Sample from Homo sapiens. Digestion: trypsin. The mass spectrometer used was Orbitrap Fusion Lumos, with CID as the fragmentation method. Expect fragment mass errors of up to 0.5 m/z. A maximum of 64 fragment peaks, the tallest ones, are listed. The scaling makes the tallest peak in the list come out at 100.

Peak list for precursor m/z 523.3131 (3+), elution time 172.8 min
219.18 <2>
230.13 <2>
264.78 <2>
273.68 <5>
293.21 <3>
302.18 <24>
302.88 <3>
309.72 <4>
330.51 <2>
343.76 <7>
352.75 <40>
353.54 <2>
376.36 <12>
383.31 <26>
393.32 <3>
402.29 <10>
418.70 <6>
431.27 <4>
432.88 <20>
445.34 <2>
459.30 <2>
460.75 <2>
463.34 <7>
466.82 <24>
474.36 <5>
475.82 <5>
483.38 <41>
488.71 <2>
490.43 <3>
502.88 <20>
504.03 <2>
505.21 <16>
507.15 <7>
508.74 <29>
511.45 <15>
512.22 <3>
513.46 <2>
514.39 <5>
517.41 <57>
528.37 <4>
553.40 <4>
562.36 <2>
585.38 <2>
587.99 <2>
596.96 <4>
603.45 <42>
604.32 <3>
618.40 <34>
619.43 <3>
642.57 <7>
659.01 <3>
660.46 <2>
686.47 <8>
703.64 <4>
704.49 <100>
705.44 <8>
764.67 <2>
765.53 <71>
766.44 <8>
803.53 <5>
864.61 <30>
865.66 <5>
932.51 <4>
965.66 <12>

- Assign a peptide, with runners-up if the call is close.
  (+229.16)-MLSFGVSALGK(+229.16) (95%)

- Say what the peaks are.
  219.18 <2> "n/a"
230.13 <2> "n/a"
264.78 <2> "n/a"
273.68 <5> "n/a"
293.21 <3> "n/a"
302.18 <24> "n/a"
302.88 <3> "n/a"
309.72 <4> "n/a"
330.51 <2> "n/a"
343.76 <7> "n/a"
352.75 <40> "y_5^2"
353.54 <2> "n/a"
376.36 <12> "y_1"
383.31 <26> "b_5^2"
393.32 <3> "n/a"
402.29 <10> "y_6^2"
418.70 <6> "n/a"
431.27 <4> "n/a"
432.88 <20> "b_6^2"
445.34 <2> "n/a"
459.30 <2> "n/a"
460.75 <2> "n/a"
463.34 <7> "n/a"
466.82 <24> "n/a"
474.36 <5> "b_2"
475.82 <5> "n/a"
483.38 <41> "n/a"
488.71 <2> "n/a"
490.43 <3> "n/a"
502.88 <20> "b_8-H2O^2"
504.03 <2> "n/a"
505.21 <16> "n/a"
507.15 <7> "n/a"
508.74 <29> "n/a"
511.45 <15> "n/a"
512.22 <3> "n/a"
513.46 <2> "n/a"
514.39 <5> "n/a"
517.41 <57> "prec-H2O^3"
528.37 <4> "n/a"
553.40 <4> "n/a"
562.36 <2> "n/a"
585.38 <2> "n/a"
587.99 <2> "n/a"
596.96 <4> "b_10^2"
603.45 <42> "n/a"
604.32 <3> "n/a"
618.40 <34> "n/a"
619.43 <3> "n/a"
642.57 <7> "n/a"
659.01 <3> "n/a"
660.46 <2> "n/a"
686.47 <8> "y_5-H2O"
703.64 <4> "n/a"
704.49 <100> "y_5"
705.44 <8> "y_5 iso1"
764.67 <2> "n/a"
765.53 <71> "b_5"
766.44 <8> "b_5 iso1"
803.53 <5> "y_6"
864.61 <30> "b_6"
865.66 <5> "b_6 iso1"
932.51 <4> "n/a"
965.66 <12> "n/a"

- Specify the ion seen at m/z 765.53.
  The ion at m/z 765.53 is b_5, corresponding to the first 5 residues (MLSFG), charge 1+.

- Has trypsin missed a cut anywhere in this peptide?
  Missed cleavages: none.

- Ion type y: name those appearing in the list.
  y1, y5 and y6.